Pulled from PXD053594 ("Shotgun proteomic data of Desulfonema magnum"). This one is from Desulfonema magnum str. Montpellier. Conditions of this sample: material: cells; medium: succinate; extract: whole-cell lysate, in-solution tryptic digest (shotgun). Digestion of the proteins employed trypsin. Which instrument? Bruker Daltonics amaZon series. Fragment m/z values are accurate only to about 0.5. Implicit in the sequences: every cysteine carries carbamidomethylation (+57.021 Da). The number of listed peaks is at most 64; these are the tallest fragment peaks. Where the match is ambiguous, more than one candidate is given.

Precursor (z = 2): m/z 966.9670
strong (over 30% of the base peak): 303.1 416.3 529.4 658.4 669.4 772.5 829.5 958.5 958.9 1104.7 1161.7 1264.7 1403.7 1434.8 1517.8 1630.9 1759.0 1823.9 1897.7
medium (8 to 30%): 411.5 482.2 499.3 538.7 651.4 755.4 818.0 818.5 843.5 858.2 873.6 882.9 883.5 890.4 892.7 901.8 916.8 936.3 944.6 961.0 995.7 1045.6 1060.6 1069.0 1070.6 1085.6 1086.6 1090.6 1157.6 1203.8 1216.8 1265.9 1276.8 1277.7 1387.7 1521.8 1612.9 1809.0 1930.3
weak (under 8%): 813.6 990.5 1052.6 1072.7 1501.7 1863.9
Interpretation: GIQLSGICCTANEILQR
Certainty: very strong, 99%
Theoretical neutral mass: 1931.9557 Da; Explained intensity: 65%; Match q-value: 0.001; Species: Desulfonema magnum; Residues the ladder does not order: G1-Q3, G6-I7
Fragment assignments: 303.1 (y2); 416.3 (y3); 482.2 (b5-17); 499.3 (b5); 529.4 (y4); 651.4 (b7-18); 658.4 (y5); 669.4 (b7); 755.4 (y6-17); 772.5 (y6); 818.0 (y14^2+); 829.5 (b8); 843.5 (y7); 944.6 (y8); 958.9 (parent-17^2+); 1072.7 (b10-18); 1086.6 (y9-18); 1090.6 (b10); 1104.7 (y9); 1161.7 (b11); 1264.7 (y10); 1265.9 (y10 iso1); 1387.7 (b13-17); 1434.8 (y12); 1517.8 (b14); 1521.8 (y13); 1612.9 (b15-18); 1630.9 (b15); 1759.0 (b16)